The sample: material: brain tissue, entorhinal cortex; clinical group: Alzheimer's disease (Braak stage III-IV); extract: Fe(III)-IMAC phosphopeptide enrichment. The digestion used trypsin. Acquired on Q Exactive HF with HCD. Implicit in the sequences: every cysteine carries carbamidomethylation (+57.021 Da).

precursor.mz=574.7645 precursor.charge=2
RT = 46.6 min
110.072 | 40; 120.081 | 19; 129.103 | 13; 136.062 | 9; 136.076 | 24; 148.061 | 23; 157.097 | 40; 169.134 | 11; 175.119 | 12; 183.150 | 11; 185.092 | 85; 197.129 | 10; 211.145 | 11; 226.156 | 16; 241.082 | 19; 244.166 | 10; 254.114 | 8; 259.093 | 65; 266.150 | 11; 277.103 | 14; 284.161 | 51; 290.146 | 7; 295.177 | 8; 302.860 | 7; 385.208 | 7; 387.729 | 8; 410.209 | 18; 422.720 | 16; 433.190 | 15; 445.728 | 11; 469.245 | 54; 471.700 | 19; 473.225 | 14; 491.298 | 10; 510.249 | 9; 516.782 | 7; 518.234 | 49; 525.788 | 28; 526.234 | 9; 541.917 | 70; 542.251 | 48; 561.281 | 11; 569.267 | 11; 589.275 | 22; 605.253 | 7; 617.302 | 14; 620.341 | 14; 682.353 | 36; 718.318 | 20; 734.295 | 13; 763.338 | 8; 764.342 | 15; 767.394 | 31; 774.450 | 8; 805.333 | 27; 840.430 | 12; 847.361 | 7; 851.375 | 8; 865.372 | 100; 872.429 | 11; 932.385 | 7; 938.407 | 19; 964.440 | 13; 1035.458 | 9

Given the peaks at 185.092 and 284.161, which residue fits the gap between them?
Spacing 99.069 -> valine (V), residue mass 99.068.

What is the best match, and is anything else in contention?
SPVPKS[+79.9663]PVEE, high

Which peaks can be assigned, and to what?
[(148.061, "y1"), (277.103, "y2"), (473.225, "y4"), (865.372, "y7"), (433.190, "y7(2+)"), (964.440, "y8"), (185.092, "b2"), (284.161, "b3"), (872.429, "b8"), (259.093, "y2-H2O"), (542.251, "y5-H3PO4"), (767.394, "y7-H3PO4"), (847.361, "y7-H2O"), (266.150, "b3-H2O"), (491.298, "b5-H2O"), (774.450, "b8-H3PO4"), (387.729, "b8-H3PO4(2+)"), (157.097, "a2"), (169.134, "int PV-CO"), (197.129, "int PV"), (226.156, "int PK"), (589.275, "int PVPKS[+79.9663]"), (718.318, "int PKS[+79.9663]PVE")]

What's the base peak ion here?
The peak at m/z 865.372 belongs to y7, i.e. the last 7 residues (PKSPVEE), charge 1+.

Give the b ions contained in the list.
b2, b3 and b8.

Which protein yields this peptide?
Neurofilament medium polypeptide (NEFM, P07197), residues 615 to 624.

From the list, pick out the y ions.
y1, y2, y4, y7 and y8.